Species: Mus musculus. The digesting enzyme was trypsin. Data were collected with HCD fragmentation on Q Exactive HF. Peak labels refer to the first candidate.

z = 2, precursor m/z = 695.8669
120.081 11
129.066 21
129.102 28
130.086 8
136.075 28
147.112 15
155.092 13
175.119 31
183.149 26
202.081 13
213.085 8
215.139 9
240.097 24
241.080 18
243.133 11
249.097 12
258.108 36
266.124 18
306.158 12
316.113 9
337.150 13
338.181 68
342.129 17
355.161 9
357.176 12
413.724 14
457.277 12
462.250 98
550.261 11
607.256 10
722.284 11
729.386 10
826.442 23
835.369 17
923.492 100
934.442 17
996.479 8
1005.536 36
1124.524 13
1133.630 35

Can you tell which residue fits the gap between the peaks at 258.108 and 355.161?
The gap amounts to 97.053; the matching residue is proline (P) at residue mass 97.053.

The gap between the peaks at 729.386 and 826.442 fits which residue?
The residue mass of proline (P) is 97.053, which matches the gap of 97.056.

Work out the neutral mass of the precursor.
Result 1389.719 Da; calc: (m/z − 1.00728) × 2.

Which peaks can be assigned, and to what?
175.119 (y(1)), 729.386 (y(7)), 826.442 (y(8)), 413.724 (y(8)++), 923.492 (y(9)), 462.250 (y(9)++), 1133.630 (y(11)), 258.108 (b(2)), 355.161 (b(3)), 240.097 (b(2)-H2O), 241.080 (b(2)-NH3), 337.150 (b(3)-H2O)

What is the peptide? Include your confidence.
EQPLPPGPIGTER (confidence 0.99)

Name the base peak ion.
The m/z 923.492 peak is y(9), meaning the last 9 residues (PPGPIGTER), charge 1+.

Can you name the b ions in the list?
b2 and b3.

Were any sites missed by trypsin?
None present.